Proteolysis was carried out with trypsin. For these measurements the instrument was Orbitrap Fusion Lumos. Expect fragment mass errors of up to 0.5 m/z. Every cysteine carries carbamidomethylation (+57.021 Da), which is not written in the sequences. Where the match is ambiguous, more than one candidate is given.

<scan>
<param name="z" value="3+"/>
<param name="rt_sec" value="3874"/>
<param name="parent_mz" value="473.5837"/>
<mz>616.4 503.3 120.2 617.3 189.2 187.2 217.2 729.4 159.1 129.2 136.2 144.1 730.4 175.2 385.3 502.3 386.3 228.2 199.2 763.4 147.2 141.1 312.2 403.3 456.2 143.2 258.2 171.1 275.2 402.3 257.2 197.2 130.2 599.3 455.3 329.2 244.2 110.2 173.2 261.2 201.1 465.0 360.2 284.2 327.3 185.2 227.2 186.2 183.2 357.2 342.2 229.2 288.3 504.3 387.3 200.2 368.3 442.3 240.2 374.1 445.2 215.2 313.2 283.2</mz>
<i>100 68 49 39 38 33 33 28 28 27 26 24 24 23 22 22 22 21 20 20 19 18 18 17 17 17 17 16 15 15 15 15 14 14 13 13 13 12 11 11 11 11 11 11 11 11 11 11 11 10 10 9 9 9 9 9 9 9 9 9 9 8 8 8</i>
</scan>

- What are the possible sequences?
  GEGLGNQFLTNIR
Certainty: very high, 99%
Other possibilities: none in contention

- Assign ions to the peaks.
  * 616.4 = y(5)+
* 503.3 = y(4)+
* 120.2 = immonium F
* 617.3 = y(5)+ isotope
* 187.2 = b(2)+
* 175.2 = y(1)+
* 385.3 = y(3)-NH3+
* 763.4 = y(6)+
* 402.3 = y(3)+
* 599.3 = y(5)-NH3+
* 244.2 = b(3)+
* 357.2 = b(4)+
* 288.3 = y(2)+
* 504.3 = y(4)+ isotope